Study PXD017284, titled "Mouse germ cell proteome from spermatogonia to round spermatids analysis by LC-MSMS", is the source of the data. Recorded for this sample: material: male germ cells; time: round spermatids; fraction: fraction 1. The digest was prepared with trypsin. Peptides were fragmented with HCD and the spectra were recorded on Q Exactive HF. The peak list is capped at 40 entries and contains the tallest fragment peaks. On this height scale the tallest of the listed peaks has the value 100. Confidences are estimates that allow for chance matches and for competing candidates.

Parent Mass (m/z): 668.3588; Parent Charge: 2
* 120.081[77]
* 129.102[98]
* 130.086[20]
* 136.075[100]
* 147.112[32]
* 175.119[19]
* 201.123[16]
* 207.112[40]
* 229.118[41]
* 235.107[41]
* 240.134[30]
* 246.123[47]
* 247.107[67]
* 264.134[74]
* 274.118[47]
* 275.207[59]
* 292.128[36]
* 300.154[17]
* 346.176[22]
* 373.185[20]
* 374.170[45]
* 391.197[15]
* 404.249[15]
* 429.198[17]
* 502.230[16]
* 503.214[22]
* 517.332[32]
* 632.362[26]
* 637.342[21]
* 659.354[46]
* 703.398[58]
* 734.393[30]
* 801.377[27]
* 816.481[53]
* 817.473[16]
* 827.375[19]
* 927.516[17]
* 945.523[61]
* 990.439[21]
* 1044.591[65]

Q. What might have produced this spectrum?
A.
1. QYVELADLEKK (99%)

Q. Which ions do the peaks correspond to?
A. {"y1 +K": 147.112, "y2 +K": 275.207, "y3 +E": 404.249, "y4 +L": 517.332, "y5 +D": 632.362, "y6 +A": 703.398, "y7 +L": 816.481, "y8 +E": 945.523, "y9 +V": 1044.591, "b2 +QY": 292.128, "b3 +V": 391.197, "y1-H2O": 129.102, "y1-NH3": 130.086, "y8-H2O": 927.516, "b2-H2O": 274.118, "b3-H2O": 373.185, "b3-NH3": 374.170, "b4-H2O": 502.230, "b4-NH3": 503.214, "b7-H2O": 801.377, "a2": 264.134, "prec-H2O++": 659.354, "internal VE-CO": 201.123, "internal VE": 229.118, "internal LAD": 300.154, "internal ELAD": 429.198, "immonium Y": 136.075}

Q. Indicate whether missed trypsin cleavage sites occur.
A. 1, on the C-terminal side of K10.

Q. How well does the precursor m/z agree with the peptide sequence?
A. Compared with the calculated m/z (668.3614), the error amounts to -3.8 ppm.